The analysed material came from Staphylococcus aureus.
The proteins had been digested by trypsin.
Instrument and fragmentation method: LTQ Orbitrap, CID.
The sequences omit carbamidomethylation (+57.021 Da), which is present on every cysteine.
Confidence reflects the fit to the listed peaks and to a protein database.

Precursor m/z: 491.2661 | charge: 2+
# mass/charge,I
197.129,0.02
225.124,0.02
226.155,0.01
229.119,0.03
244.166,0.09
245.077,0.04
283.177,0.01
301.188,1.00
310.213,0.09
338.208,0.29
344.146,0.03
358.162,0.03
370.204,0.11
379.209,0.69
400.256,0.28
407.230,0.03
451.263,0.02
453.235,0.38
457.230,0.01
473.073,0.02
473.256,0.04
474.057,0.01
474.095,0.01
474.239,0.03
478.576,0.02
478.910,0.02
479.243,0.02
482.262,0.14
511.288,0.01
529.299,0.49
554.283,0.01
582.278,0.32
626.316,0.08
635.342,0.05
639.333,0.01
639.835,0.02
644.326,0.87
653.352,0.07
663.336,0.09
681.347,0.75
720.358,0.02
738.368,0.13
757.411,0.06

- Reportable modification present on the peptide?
  Yes. Present: cyclisation to pyroglutamate on the N-terminus.

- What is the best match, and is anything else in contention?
  [Gln->pyro-Glu]-QLLDEVGPK 99%

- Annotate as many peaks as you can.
  197.129 a2, 225.124 b2, 226.155 y2-H2O, 229.119 LD internal, 244.166 y2, 245.077 DE internal, 283.177 y3-H2O, 301.188 y3, 310.213 a3, 338.208 b3, 344.146 DEV internal, 358.162 LDE internal, 370.204 y7-H2O^2, 379.209 y7^2, 400.256 y4, 453.235 b4, 457.230 LDEV internal, 482.262 parent-H2O^2, 511.288 y5-H2O, 529.299 y5, 554.283 a5, 582.278 b5, 626.316 y6-H2O, 644.326 y6, 653.352 a6, 663.336 b6-H2O, 681.347 b6, 720.358 b7-H2O, 738.368 b7, 757.411 y7

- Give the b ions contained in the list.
  b2, b3, b4, b5, b6 and b7.